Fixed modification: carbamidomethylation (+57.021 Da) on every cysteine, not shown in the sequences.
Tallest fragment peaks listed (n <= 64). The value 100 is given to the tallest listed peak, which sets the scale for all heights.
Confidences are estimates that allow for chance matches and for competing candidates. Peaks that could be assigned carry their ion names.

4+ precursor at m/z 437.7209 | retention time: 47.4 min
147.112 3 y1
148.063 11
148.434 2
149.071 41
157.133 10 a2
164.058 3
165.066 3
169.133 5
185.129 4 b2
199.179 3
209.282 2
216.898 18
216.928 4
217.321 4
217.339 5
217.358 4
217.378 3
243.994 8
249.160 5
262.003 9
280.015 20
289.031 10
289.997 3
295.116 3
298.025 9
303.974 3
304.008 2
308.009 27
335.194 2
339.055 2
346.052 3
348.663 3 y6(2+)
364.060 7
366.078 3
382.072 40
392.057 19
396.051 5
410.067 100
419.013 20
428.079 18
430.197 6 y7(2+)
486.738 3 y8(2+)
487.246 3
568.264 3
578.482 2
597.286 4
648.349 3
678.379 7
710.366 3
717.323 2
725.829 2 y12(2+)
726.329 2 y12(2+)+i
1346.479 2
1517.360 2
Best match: ALLNNSYLYHM[Oxidation]AHGK (prob. 90%)
PTMs: oxidation on M11; Elemental formula: C78H118N22O22S; Theoretical neutral mass: 1746.8512 Da; Precursor mass error: +1.9 ppm; Share of listed intensity explained: 7%; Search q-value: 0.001; Protein: Dihydrolipoyl dehydrogenase (dldh, Q803L1); Location: 89-103; Taxon: Danio rerio; Order not shown by the fragments: A1-L2, N4-Y7, H10-G14

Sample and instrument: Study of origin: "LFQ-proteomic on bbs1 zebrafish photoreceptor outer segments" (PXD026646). The sample was prepared from Danio rerio. Conditions of this sample: material: photoreceptor outer segments (retina); genotype: bbs1 knockout; time: adult, 5 months; extract: sucrose gradient enriched outer segments. The protein sample was treated with trypsin for digestion. Tandem mass spectra were obtained on Q Exactive HF by means of HCD fragmentation.